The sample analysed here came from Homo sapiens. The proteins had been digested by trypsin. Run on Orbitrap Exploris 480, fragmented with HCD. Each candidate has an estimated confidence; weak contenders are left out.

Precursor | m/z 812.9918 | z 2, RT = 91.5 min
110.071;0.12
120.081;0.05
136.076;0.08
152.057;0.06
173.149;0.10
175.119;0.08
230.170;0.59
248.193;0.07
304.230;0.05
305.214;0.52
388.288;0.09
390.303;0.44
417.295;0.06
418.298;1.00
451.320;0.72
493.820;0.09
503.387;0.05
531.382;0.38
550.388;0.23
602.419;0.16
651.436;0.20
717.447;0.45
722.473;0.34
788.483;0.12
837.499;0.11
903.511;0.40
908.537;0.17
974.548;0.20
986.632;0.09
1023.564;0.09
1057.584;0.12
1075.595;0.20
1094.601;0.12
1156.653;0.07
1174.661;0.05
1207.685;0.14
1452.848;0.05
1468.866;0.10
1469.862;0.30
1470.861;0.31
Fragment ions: 451.32 -> y1 | 550.39 -> y2 | 651.44 -> y3 | 722.47 -> y4 | 837.50 -> y5 | 908.54 -> y6 | 1023.56 -> y7 | 1094.60 -> y8 | 1207.69 -> y9 | 418.30 -> b1 | 531.38 -> b2 | 602.42 -> b3 | 717.45 -> b4 | 788.48 -> b5 | 903.51 -> b6 | 974.55 -> b7 | 1075.60 -> b8 | 1174.66 -> b9 | 1057.58 -> b8-H2O | 1156.65 -> b9-H2O | 390.30 -> a1 | 503.39 -> a2 | 305.21 -> whole tag
Match: [+304.2071]-IIADADATVK[+304.2071] (99%)
Modifications: a TMTpro tag on the N-terminus and a TMTpro tag on K10
Chemical formula: C60[13C]14H127N13[15N]4O22
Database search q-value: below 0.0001
Protein match: Laminin subunit alpha-2 (LAMA2, P24043)
Residues: 2091-2100
Order not shown by the fragments: none